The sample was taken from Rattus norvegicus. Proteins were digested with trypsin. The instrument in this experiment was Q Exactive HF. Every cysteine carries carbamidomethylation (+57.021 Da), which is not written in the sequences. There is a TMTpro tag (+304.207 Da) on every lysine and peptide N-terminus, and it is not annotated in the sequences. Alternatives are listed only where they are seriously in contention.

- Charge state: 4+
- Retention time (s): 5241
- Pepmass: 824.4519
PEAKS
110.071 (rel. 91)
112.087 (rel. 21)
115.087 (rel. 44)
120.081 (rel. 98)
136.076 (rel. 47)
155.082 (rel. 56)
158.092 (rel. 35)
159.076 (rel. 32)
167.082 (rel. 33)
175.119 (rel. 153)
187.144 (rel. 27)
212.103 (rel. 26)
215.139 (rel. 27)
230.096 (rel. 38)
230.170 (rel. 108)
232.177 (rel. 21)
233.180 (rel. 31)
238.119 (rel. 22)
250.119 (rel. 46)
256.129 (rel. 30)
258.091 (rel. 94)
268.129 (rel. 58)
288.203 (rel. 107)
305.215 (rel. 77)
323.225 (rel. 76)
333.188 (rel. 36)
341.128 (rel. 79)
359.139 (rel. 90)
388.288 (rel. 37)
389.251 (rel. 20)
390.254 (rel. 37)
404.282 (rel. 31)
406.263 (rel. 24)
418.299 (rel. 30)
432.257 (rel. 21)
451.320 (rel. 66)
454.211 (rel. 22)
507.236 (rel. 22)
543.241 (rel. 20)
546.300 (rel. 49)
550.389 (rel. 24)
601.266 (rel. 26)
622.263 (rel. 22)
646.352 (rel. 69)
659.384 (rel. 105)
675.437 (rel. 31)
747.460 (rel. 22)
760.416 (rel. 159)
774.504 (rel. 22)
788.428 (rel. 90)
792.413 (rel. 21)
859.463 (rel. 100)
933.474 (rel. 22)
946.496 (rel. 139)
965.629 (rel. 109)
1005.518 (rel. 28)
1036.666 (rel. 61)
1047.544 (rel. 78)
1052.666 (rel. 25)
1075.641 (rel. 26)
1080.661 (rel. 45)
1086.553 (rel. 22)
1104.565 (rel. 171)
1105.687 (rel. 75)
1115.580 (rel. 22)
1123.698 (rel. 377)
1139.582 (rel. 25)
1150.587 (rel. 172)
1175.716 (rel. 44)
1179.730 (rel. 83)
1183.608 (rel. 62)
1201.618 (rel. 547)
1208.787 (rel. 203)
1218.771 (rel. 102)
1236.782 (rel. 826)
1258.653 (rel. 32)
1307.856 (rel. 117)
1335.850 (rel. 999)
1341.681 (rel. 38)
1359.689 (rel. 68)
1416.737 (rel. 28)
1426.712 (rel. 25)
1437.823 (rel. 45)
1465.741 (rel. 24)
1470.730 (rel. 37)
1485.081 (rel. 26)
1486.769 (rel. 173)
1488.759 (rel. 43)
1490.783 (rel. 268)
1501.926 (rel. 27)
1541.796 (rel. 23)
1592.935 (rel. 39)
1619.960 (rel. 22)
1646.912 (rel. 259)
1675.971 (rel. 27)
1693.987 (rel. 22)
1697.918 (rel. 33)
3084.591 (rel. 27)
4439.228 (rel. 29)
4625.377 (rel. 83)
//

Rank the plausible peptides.
LKDASLVPCTLEGTPGTSAELNVGTR (99%)

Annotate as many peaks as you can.
112.087 is R-NH3 immonium; 155.082 is internal-PG; 158.092 is y1-NH3+; 159.076 is internal-AS; 175.119 is y1+; 187.144 is internal-TL-CO; 215.139 is internal-TL; 230.096 is internal-PC-CO; 238.119 is internal-GTP-H2O; 256.129 is internal-GTP; 258.091 is internal-PC; 305.215 is cleaved tag; 333.188 is y3+; 341.128 is internal-PCT-H2O; 359.139 is internal-PCT; 418.299 is b1+; 432.257 is y4+; 543.241 is internal-PGTSAE; 546.300 is y5+; 601.266 is internal-PCTLE; 659.384 is y6+; 788.428 is y7+; 859.463 is y8+; 946.496 is y9+; 965.629 is b3+; 1036.666 is b4+; 1047.544 is y10+; 1086.553 is y21++; 1104.565 is y11+; 1105.687 is b5-H2O+; 1123.698 is b5+; 1183.608 is y12-H2O+; 1201.618 is y12+; 1208.787 is a6+; 1218.771 is b6-H2O+; 1236.782 is b6+; 1307.856 is a7+; 1335.850 is b7+; 1341.681 is y14-H2O+; 1359.689 is y14+; 1470.730 is y15-H2O+; 1592.935 is b9+; 1675.971 is b10-H2O+; 1693.987 is b10+

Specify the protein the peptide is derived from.
RELT-like protein 2 (Rell2, Q5FVJ4), residues 241 to 266.

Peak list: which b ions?
b1, b3, b4, b5, b6, b7, b9 and b10.

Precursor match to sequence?
Theory gives m/z 824.4519; the error is then 0.0 ppm.